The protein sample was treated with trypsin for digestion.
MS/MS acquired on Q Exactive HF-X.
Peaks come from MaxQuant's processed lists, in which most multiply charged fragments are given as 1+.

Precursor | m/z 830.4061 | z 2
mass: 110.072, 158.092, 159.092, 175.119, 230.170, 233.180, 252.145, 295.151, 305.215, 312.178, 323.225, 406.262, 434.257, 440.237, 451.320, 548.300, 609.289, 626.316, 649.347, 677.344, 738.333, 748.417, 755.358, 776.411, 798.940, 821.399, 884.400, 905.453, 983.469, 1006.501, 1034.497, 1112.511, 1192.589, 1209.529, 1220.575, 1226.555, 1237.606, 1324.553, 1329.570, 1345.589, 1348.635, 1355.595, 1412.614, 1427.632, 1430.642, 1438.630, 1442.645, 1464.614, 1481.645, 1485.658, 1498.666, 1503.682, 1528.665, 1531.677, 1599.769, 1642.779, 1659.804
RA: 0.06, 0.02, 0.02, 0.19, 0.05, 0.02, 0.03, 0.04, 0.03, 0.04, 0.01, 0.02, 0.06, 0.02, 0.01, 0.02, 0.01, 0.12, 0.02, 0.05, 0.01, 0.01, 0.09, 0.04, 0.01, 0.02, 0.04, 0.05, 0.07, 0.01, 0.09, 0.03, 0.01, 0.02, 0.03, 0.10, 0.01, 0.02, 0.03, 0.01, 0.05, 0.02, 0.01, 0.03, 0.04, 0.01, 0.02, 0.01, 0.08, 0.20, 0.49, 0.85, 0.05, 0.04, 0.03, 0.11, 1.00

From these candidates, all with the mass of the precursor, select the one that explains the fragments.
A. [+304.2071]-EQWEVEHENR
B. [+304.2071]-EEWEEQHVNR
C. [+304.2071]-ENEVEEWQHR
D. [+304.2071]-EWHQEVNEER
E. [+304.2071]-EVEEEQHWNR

Choose C, [+304.2071]-ENEVEEWQHR.

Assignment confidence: 99%
Ions assigned: 175.119 -> y1 +R | 312.178 -> y2 +H | 440.237 -> y3 +Q | 626.316 -> y4 +W | 755.358 -> y5 +E | 884.400 -> y6 +E | 983.469 -> y7 +V | 1112.511 -> y8 +E | 1226.555 -> y9 +N | 434.257 -> b1 +[+304.2071]-E | 548.300 -> b2 +N | 677.344 -> b3 +E | 776.411 -> b4 +V | 905.453 -> b5 +E | 1034.497 -> b6 +E | 1220.575 -> b7 +W | 1348.635 -> b8 +Q | 158.092 -> y1-NH3 | 295.151 -> y2-NH3 | 609.289 -> y4-NH3 | 738.333 -> y5-NH3 | 1209.529 -> y9-NH3 | 406.262 -> a1 | 649.347 -> a3 | 748.417 -> a4 | 1006.501 -> a6 | 821.399 -> parent-H2O(2+) | 1659.804 -> parent | 110.072 -> immonium H | 159.092 -> immonium W | 305.215 -> intact tag